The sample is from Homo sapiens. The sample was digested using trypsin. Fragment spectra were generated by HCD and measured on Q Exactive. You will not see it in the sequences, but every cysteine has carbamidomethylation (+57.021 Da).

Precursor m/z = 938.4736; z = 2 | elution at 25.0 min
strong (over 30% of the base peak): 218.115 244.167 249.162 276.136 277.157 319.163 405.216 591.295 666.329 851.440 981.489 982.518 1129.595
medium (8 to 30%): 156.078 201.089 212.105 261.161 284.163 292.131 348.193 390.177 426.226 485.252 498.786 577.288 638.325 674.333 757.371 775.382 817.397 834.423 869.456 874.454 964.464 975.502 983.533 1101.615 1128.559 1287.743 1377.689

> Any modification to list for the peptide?
The answer is no.

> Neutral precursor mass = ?
First m/z − 1.00728, then × 2: 1874.933 Da.

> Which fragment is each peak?
218.115  y(2)+
405.216  b(3)+
249.162  a(2)+
319.163  y(3)+
981.489  b(8)+
277.157  b(2)+
666.329  b(5)+
276.136  QF internal
591.295  PAFFQ internal
834.423  b(7)+
292.131  YQ internal
201.089  y(2)-NH3+
212.105  NP internal
817.397  b(7)-NH3+
1128.559  b(9)+
964.464  b(8)-NH3+
390.177  QFN internal

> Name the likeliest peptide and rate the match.
LYQFNPAFFQTTVTAQ [99%]

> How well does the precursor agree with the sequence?
Error +6.6 ppm vs. calculated m/z 938.4674.

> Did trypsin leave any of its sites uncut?
None.

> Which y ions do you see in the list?
y2 and y3.

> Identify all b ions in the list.
b2, b3, b5, b7, b8 and b9.